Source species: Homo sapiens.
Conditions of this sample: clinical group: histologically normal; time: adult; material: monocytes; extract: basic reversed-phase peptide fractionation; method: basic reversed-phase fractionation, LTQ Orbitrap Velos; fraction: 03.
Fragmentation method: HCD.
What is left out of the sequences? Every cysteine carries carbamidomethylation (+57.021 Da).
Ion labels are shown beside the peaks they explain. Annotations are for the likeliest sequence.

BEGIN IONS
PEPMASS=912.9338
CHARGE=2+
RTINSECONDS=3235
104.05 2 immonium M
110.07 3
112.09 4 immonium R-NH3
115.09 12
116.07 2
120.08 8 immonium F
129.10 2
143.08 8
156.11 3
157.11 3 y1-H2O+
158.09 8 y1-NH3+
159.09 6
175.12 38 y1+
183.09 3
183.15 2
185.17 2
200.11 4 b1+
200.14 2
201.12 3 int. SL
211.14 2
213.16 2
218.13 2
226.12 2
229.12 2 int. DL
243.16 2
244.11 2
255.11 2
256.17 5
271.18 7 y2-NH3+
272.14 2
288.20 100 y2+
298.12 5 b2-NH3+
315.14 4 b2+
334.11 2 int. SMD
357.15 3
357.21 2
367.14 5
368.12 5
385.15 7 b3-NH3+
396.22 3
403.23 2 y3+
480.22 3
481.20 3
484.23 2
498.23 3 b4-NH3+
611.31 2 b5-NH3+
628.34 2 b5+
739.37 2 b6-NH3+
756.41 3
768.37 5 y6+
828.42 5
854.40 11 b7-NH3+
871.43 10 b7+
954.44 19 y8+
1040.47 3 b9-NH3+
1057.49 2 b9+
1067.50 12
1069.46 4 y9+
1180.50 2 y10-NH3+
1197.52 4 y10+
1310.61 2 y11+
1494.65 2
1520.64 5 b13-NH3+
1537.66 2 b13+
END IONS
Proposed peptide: (+43.01)-RDSLLQDGEFSMDLR
Match confidence: 99%
Runners-up: none in contention
PTMs: carbamylation on the N-terminus | Mass error: +3.2 ppm | Bonds covered: 10 of 14 | Protein's organism: Homo sapiens